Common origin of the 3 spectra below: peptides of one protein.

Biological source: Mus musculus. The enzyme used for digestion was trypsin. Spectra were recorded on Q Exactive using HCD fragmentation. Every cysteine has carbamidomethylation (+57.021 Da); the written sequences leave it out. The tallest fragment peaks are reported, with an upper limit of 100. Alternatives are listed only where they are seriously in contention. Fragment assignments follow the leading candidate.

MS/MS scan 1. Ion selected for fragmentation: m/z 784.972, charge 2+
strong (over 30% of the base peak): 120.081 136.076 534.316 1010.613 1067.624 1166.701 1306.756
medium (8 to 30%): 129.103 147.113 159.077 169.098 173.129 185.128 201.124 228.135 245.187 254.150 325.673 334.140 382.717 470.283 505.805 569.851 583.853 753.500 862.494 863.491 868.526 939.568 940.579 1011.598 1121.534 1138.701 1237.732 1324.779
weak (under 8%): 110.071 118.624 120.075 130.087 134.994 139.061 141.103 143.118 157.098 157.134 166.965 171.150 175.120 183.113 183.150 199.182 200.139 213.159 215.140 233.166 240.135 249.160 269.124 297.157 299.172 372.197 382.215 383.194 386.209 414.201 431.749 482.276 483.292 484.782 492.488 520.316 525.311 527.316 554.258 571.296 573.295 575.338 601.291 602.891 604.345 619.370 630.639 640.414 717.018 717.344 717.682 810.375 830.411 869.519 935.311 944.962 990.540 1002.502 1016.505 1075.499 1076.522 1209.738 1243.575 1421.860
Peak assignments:
129.103  int GV-CO
157.098  int GV
157.134  int AL-CO
159.077  int AS
171.150  a2
173.129  int SL-CO
183.113  int SL-H2O
185.128  int AL
201.124  int SL
228.135  int AGV
245.187  y2
299.172  int AAGV
470.283  b9²⁺
505.805  b10²⁺
525.311  b11-H2O²⁺
534.316  b11²⁺
575.338  b12-NH3²⁺
583.853  b12²⁺
619.370  b13²⁺
640.414  b6
753.500  b7
868.526  b8
939.568  b9
940.579  b9 iso1
1010.613  b10
1067.624  b11
1138.701  a12
1166.701  b12
1209.738  a13
1237.732  b13
1306.756  b14-H2O
1324.779  b14
Top hit: VVRTALLDAAGVASLL - confident

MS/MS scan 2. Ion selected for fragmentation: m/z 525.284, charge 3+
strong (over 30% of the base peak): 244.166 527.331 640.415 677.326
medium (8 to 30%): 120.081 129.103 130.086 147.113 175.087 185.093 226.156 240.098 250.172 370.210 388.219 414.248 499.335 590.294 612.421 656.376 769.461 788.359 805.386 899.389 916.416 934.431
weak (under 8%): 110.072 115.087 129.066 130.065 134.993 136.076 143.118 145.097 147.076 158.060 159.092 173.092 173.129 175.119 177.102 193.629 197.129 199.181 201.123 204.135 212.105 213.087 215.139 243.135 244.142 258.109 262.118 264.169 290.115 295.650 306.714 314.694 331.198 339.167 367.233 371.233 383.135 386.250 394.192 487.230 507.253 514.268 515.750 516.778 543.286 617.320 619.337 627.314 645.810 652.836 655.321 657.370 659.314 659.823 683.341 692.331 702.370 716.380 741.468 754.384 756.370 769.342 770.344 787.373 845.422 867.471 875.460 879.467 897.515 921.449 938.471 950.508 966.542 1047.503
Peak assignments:
129.103  y1-H2O
130.086  y1-NH3
147.113  y1
159.092  immonium W
173.129  int TV-CO
185.093  int SP
201.123  int TV
215.139  int IE-CO
226.156  y2-H2O
240.098  int EQ-H2O
243.135  int IE
244.166  y2
258.109  int EQ
262.118  int SW[+15.9949]-CO
264.169  b5²⁺
290.115  int SW[+15.9949]
295.650  y5²⁺
331.198  y3
339.167  y6²⁺
370.210  y4-H2O
386.250  a4
388.219  y4
394.192  y7-H2O²⁺
414.248  b4
499.335  a5
515.750  y9-NH3²⁺
527.331  b5
590.294  y5
612.421  a6
640.415  b6
659.314  y6-H2O
677.326  y6
741.468  a7
769.461  b7
787.373  y7-H2O
788.359  y7-NH3
805.386  y7
897.515  b8
916.416  y8-H2O
934.431  y8
966.542  b9-H2O
1047.503  y9
Top hit: GRTVIIEQSW[+15.9949]GSPK - probable

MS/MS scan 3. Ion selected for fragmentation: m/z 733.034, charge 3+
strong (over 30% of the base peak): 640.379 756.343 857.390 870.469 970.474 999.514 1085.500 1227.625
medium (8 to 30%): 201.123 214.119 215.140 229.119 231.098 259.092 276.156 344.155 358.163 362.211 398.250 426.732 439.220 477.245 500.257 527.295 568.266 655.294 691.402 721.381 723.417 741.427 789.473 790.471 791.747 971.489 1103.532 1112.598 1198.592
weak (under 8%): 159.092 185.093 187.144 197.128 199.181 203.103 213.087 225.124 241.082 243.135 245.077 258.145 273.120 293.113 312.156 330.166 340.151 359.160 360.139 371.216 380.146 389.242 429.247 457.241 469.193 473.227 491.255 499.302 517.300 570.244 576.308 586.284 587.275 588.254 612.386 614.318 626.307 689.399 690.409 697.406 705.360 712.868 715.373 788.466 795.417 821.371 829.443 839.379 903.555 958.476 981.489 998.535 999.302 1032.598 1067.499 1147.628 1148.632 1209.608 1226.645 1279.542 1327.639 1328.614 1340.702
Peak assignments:
185.093  int TT-H2O
187.144  int IT-CO
197.128  int IT-H2O
201.123  int LD-CO
203.103  int TT
213.087  int TE-H2O
215.140  int IT
225.124  int EI-H2O
229.119  int LD
231.098  int TE
241.082  int EQ[+0.9840]-H2O
243.135  int EI
258.145  y2-H2O
259.092  int EQ[+0.9840]
276.156  y2
293.113  int EY
312.156  int DIT-H2O
330.166  int DIT
358.163  int Q[+0.9840]LD
360.139  int TEQ[+0.9840]
362.211  b6-H2O²⁺
371.216  b6²⁺
380.146  int SEY
398.250  b3
426.732  b7-H2O²⁺
439.220  y3
473.227  int EITE
491.255  b8-H2O²⁺
499.302  a4
500.257  b8²⁺
527.295  b4
568.266  y4
612.386  a5
614.318  b10²⁺
640.379  b5
655.294  y5
712.868  b12-NH3²⁺
721.381  b12²⁺
723.417  b6-H2O
741.427  b6
756.343  y6
839.379  y7-H2O
857.390  y7
870.469  b7
970.474  y8
999.514  b8
1067.499  y9-H2O
1085.500  y9
1112.598  b9
1198.592  y10
1209.608  b10-H2O
1227.625  b10
1327.639  y11
1340.702  b11
Top hit: RIQEITEQ[+0.9840]LDITTSEYEK - confident

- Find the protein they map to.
  60 kDa heat shock protein, mitochondrial (Hspd1, P63038).

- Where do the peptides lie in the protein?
  GRTVIIEQSWGSPK (59-72), RIQEITEQLDITTSEYEK (370-387), VVRTALLDAAGVASLL (524-539).

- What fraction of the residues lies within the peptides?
  They cover 8% of the protein, 48 of its 573 residues.